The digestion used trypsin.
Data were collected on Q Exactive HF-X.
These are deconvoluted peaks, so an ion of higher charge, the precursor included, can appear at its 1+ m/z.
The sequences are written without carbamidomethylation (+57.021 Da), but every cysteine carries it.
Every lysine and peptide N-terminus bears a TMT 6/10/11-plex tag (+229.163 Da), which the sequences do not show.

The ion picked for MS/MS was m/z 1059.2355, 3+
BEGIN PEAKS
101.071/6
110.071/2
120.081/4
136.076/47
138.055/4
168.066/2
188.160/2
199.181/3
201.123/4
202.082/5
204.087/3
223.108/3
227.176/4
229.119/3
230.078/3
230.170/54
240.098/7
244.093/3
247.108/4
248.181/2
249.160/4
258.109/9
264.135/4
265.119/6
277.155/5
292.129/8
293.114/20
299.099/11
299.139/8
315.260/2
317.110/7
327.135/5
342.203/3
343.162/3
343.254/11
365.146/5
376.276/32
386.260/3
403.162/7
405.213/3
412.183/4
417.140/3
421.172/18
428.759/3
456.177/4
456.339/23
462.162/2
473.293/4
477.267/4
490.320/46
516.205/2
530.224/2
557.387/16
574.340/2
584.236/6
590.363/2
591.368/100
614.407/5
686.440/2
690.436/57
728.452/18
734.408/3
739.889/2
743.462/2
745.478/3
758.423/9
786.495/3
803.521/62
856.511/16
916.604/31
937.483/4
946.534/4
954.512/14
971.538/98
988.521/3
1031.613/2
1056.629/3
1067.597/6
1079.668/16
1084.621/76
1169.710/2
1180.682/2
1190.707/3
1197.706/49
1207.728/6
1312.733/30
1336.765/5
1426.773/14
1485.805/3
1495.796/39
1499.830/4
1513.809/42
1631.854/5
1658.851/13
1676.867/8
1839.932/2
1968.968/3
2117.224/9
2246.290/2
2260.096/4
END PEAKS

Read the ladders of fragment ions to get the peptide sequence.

Given a precursor m/z of 1059.2355 and a charge of 3+, the neutral mass equals 3174.685 Da.

Series: y; read from: C-terminus; start: water plus a proton (19.018):
y1 376.276: +357.258 = K(+229.16)
y2 490.320: +114.044 = N
y3 591.368: +101.048 = T
y4 690.436: +99.068 = V
y5 803.521: +113.085 = L/I
y6 916.604: +113.083 = L/I
y7 1079.668: +163.064 = Y
y8 1207.728: +128.060 = Q
y9 1336.765: +129.037 = E
y10 1499.830: +163.065 = Y
Gap from the last y ion to MH+: 1675.86 = a gap of unknown composition

The b series is read from the N-terminus and starts from a proton (1.007):
b1 343.254: +342.247 = L/I with the terminal +229.16
b2 456.339: +113.085 = L/I
b3 557.387: +101.048 = T
b4 614.407: +57.020 = G
b5 728.452: +114.045 = N
b6 856.511: +128.059 = Q
b7 971.538: +115.027 = D
b8 1084.621: +113.083 = L/I
b9 1197.706: +113.085 = L/I
b10 1312.733: +115.027 = D
b11 1426.773: +114.040 = N
b12 1513.809: +87.036 = S
b13 1676.867: +163.058 = Y
b14 1839.932: +163.065 = Y
b15 1968.968: +129.036 = E
b17 2260.096: +291.128 = a gap that fits Q + Y (order open)

LLTGNQDLLDNSYYEQYILVTNK, calculated mass 3174.685 Da, is the peptide that was matched. The ladders do not distinguish L from I.

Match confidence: secure
Labelled peaks: 591.368 y3; 971.538 b7; 1084.621 b8; 803.521 y5; 690.436 y4; 230.170 cleaved tag; 1197.706 b9; 136.076 immonium Y; 490.320 y2; 1513.809 b12; 1495.796 b12-H2O; 376.276 y1; 916.604 y6; 1312.733 b10; 456.339 b2; 293.114 YE internal; 421.172 YEQ internal; 728.452 b5; 856.511 b6; 1079.668 y7; 557.387 b3; 954.512 b7-NH3; 1426.773 b11; 1658.851 b13-H2O; 299.099 DNS-H2O internal; 343.254 b1; 258.109 EQ internal; 292.129 QY internal; 299.139 YY-CO internal; 1676.867 b13; 403.162 YEQ-H2O internal; 240.098 EQ-H2O internal; 317.110 DNS internal; 584.236 YYEQ internal; 101.071 immonium Q; 1207.728 y8; 265.119 YE-CO internal; 1067.597 b8-NH3; 614.407 b4; 1336.765 y9; 202.082 NS internal; 327.135 YY internal; 365.146 NSY internal; 277.155 YI internal; 1499.830 y10; 456.177 YYE internal; 2260.096 b17; 264.135 QY-CO internal; 473.293 y2-NH3; 249.160 YI-CO internal; 227.176 LL internal; 201.123 VT internal; 343.162 LDN internal; 230.078 DN internal; 229.119 DL internal; 405.213 QYI internal; 342.203 DLL internal; 1485.805 a12; 1968.968 b15; 1190.707 y8-NH3; 786.495 y5-NH3; 199.181 LL-CO internal; 1056.629 a8; 244.093 QD internal; 1169.710 a9; 1180.682 b9-NH3; 315.260 a1; 574.340 y3-NH3; 1839.932 b14